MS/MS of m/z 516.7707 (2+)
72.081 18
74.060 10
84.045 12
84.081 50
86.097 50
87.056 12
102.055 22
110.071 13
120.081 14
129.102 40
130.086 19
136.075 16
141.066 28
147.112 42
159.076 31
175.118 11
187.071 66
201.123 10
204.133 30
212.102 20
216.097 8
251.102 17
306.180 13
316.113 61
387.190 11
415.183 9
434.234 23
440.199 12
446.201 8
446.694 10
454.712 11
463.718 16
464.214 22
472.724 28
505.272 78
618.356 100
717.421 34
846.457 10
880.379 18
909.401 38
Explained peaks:
mz,ion
175.12,y1 +R
434.23,y4 +TAS
505.27,y5 +A
618.36,y6 +L
717.42,y7 +V
846.46,y8 +E
187.07,b2 +AD
316.11,b3 +E
415.18,b4 +V
159.08,a2
72.08,imm(V)
74.06,imm(T)
84.05,imm(E-H2O)
86.10,imm(L/I)
102.06,imm(E)
Best match: ADEVLATASR
Chance of being right: 99%
Alternative assignments: n/a
PTMs: none
Formula: C42H73N13O17
Precursor error: +2.0 ppm
Cleavages seen: 6 of 9
Source protein: Cell division protein FtsZ (ftsZ, A0A1J7CQR7)
Position in protein: 194-203
Protein's organism: Flavobacterium johnsoniae
Residues whose order the peaks leave open: A1-D2, T7-S9

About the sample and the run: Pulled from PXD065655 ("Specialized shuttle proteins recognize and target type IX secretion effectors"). Sample origin: Flavobacterium johnsoniae. Sample details: strain: CJ1827 (streptomycin-resistant derivative of ATCC 17061); material: cell lysate; medium: Casitone Yeast Extract (CYE); extract: anti-GFP co-immunoprecipitation after DSSO cross-linking. Cleaved with trypsin. Spectra from Q Exactive Plus. Fragment m/z values are singly charged equivalents where a charge could be assigned, and as recorded otherwise.